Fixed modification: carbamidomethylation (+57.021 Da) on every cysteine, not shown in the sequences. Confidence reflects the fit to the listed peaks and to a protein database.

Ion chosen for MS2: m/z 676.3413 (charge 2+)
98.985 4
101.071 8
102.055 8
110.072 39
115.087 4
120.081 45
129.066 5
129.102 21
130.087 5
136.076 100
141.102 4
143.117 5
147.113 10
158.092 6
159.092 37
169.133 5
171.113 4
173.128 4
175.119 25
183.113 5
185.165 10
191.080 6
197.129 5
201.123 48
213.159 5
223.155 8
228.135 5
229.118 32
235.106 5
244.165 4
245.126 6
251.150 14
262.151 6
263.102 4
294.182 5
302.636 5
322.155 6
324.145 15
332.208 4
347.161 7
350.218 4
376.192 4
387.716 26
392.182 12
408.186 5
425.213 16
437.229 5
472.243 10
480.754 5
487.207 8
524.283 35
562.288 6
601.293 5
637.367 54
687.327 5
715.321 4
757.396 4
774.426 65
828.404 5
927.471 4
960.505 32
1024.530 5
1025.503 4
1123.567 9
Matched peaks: y1 +R at 175.119 | y2 +S at 262.151 | y3 +Y at 425.213 | y4 +V at 524.283 | y5 +L at 637.367 | y6 +H at 774.426 | y6^2+ at 387.716 | y7 +W at 960.505 | y7^2+ at 480.754 | y8 +Y at 1123.567 | y8^2+ at 562.288 | b2 +DL at 229.118 | b3 +Y at 392.182 | b5 +WH at 715.321 | b6 +L at 828.404 | b7 +V at 927.471 | y1-17 at 158.092 | y2-17 at 245.126 | y3-17 at 408.186 | y6-17 at 757.396 | y7-17^2+ at 472.243 | a2 at 201.123 | a5 at 687.327 | internal-LV-28 at 185.165 | internal-LV at 213.159 | internal-HL-28 at 223.155 | internal-HL at 251.150 | internal-WH at 324.145 | internal-HLV at 350.218 | internal-WHL at 437.229 | internal-YWH at 487.207 | H immonium at 110.072 | Y immonium at 136.076 | W immonium at 159.092
Hits:
- DLYWHLVYSR [0.99]
Elemental formula: C65H90N16O16; Theoretical neutral mass: 1350.6721 Da; Precursor mass error: -3.0 ppm; Intensity explained: 76%; Cleavages seen: 8 of 9; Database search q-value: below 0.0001; Protein match: Ubiquitin protein ligase BRE1 (EmuJ_000836300, A0A068YBV6); Residues: 129-138; Precursor neutral mass: 1350.668 Da

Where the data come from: The origin of the sample is Echinococcus multilocularis. Sample conditions: material: metacestode vesicle tissue; method: nanoLC C18, Q Exactive, data-dependent label-free. Protease for the digest: trypsin. Fragmentation used: HCD.